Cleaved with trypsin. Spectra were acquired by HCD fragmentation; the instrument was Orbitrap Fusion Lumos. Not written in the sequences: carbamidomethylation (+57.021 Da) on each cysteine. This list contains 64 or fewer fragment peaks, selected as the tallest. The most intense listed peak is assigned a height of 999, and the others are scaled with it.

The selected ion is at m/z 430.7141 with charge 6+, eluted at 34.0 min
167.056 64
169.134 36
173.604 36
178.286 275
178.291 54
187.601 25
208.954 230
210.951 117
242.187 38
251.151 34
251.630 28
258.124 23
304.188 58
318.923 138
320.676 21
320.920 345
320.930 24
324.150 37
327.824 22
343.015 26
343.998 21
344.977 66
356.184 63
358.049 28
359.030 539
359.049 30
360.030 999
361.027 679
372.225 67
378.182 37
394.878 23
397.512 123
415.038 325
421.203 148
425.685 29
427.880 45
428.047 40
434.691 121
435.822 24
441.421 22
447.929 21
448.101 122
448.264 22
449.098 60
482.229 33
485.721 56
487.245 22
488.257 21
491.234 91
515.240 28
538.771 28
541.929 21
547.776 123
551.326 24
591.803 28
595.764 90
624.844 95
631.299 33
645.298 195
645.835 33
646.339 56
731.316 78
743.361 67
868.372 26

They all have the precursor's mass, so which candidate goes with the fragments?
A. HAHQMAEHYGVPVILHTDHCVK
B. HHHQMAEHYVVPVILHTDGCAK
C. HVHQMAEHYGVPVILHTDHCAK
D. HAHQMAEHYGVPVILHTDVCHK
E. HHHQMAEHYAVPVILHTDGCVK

C, that is, HVHQMAEHYGVPVILHTDHCAK. Matched b and y ions stand at 0 for A, 1 for B, 18 for C, 0 for D and 0 for E.

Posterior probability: 99%
Ions assigned: 378.182: y3, 515.240: y4, 258.124: y4++, 731.316: y6, 868.372: y7, 434.691: y7++, 491.234: y8++, 327.824: y8+++, 547.776: y9++, 645.835: y11++, 187.601: b3++, 251.630: b4++, 485.721: b8++, 324.150: b8+++, 595.764: b10++, 397.512: b10+++, 645.298: b11++, 743.361: b13++, 425.685: y7-H2O++, 482.229: y8-H2O++, 538.771: y9-H2O++, 356.184: b3-H2O, 427.880: parent-NH3^6, 428.047: parent-NH3^6 M+1